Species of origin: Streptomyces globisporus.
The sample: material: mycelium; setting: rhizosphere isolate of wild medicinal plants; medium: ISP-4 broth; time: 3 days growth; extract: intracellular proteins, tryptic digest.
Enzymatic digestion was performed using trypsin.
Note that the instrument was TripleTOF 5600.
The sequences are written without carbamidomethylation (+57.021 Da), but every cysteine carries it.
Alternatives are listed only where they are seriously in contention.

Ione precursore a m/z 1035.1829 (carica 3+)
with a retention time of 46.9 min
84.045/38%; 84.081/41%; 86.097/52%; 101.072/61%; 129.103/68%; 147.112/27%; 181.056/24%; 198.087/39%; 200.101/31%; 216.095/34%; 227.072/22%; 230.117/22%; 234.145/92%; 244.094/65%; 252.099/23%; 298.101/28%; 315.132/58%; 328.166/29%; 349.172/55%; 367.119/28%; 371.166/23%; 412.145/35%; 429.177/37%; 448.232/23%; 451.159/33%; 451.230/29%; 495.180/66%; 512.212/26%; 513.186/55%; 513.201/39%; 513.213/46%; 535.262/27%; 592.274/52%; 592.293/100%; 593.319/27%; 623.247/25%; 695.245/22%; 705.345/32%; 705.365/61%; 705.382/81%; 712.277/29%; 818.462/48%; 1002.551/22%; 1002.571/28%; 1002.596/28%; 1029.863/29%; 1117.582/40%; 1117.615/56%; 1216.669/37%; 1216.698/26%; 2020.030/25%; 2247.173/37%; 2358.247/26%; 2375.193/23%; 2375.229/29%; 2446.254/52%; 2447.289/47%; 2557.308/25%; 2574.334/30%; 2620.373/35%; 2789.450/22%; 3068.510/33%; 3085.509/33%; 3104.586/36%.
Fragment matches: 147.11 -> y1, 234.15 -> y2, 349.17 -> y3, 448.23 -> y4, 535.26 -> y5, 592.29 -> y6, 705.38 -> y7, 818.46 -> y8, 1002.57 -> y10, 1117.62 -> y11, 1216.67 -> y12, 2020.03 -> y19, 2247.17 -> y21, 2375.23 -> y22, 2446.25 -> y23, 2574.33 -> y24, 2789.45 -> y26, 244.09 -> b2, 315.13 -> b3, 429.18 -> b4, 129.10 -> y1-H2O, 2358.25 -> y22-NH3, 2557.31 -> y24-NH3, 298.10 -> b3-NH3, 412.15 -> b4-NH3, 512.21 -> b5-H2O, 513.20 -> b5-NH3, 712.28 -> b7-NH3, 101.07 -> a1, 216.10 -> a2, 200.10 -> int(QA), 84.05 -> immonium Q-NH3, 84.08 -> immonium K-NH3, 86.10 -> immonium L/I
Suggested sequence: QDANTQAQQVDTMITNKVDALILGSVDSK
Confidence: very high
Elemental formula: C129H219N37O49S
Calculated monoisotopic mass: 3102.5503 Da
Precursor error: -7.5 ppm
Bonds covered: 19 of 28
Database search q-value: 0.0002
Precursor neutral mass: 3102.527 Da
Residues the ladder does not order: Q1-D2, Q9-V10, D11-K17, A20-L21